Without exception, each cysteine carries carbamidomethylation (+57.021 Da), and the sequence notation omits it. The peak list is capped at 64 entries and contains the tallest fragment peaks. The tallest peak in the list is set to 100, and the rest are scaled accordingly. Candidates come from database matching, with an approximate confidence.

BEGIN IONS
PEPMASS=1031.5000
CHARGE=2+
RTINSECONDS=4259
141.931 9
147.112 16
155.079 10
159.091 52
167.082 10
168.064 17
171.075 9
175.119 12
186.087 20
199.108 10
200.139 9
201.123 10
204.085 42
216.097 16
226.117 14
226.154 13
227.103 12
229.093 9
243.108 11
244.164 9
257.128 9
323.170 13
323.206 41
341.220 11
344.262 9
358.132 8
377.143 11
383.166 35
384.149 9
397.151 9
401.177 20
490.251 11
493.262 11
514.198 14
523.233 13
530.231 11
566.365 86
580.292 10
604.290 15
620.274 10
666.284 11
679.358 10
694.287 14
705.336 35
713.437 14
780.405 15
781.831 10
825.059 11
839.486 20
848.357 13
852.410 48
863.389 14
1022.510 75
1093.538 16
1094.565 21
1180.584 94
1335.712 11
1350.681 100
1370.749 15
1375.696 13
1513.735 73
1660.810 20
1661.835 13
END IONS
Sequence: ANNTFYGLSAGVFTKDIDK via the M+1 peak
Confidence: low
Next best: AYSNLGSAYHYRRNFDK (very low)
Neutral mass: 2060.985 Da (M+1 peak)
Identified fragments (top candidate): y1 at 147.112, b2 at 186.087, b4-H2O at 383.166, b4-NH3 at 384.149, b4 at 401.177, y4 at 490.251, b5-H2O at 530.231, b6-NH3 at 694.287, b8-H2O at 863.389, p-NH3(2+) at 1022.510

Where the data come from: Origin (species): Homo sapiens. Experimental condition: material: serum antibodies; extract: desmoglein affinity-purified (bound) fraction; method: LC-MS/MS, Q Exactive Plus. Protease: trypsin. Fragmentation mode: HCD.